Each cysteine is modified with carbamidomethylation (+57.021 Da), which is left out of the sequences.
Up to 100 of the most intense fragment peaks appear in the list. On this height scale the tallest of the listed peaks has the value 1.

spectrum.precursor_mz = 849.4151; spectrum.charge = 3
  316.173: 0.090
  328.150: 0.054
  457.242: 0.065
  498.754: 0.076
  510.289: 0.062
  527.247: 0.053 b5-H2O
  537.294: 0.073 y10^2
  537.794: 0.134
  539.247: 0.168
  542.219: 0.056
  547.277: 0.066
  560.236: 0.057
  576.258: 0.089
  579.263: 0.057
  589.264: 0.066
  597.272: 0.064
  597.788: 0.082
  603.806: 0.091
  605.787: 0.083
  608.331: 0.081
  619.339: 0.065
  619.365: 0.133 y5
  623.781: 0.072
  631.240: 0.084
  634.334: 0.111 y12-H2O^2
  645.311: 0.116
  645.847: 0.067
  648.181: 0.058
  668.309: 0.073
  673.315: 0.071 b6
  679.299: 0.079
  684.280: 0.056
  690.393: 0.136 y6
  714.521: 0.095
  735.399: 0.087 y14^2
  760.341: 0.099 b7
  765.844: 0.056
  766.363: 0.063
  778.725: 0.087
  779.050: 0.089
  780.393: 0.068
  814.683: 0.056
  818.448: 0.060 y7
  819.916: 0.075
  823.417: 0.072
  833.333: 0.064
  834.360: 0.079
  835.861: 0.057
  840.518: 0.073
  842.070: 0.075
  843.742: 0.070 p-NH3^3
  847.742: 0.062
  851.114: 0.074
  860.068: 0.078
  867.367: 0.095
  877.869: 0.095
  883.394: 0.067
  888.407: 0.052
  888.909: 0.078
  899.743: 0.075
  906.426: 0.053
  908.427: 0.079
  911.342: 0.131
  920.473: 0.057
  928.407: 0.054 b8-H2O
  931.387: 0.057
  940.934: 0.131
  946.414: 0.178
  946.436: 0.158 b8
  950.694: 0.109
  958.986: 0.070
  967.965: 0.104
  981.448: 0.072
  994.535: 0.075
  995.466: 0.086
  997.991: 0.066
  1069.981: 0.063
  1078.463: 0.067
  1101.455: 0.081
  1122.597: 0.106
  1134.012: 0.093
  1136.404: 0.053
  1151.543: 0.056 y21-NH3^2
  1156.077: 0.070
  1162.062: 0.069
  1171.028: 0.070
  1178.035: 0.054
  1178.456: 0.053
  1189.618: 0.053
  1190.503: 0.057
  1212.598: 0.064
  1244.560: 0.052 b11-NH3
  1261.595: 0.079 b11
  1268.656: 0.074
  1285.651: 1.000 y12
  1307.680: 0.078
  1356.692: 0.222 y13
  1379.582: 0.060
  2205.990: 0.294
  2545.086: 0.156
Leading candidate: INSETQSWMLAPDGPTQAPSFLR (prob. 90%)
Mods: none
Calculated mass: 2545.2271 Da
Mass error: -1.4 ppm
Bonds covered: 10 of 22
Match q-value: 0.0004
Protein: Calcineurin-like phosphoesterase domain-containing protein (CHLRE_17g718800v5, A0A2K3CQ45)
Position in protein: 262-284
Precursor neutral mass: 2545.223 Da
Residues the ladder does not order: I1-Q6, P12-D13, G14-T16, P19-R23

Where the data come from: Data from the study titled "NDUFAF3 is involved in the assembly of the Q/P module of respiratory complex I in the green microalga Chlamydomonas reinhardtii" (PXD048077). organism=Chlamydomonas reinhardtii. Experimental condition: material: purified mitochondria; extract: immunoprecipitation eluate. Proteolytic enzyme: trypsin. The instrument used was Q Exactive.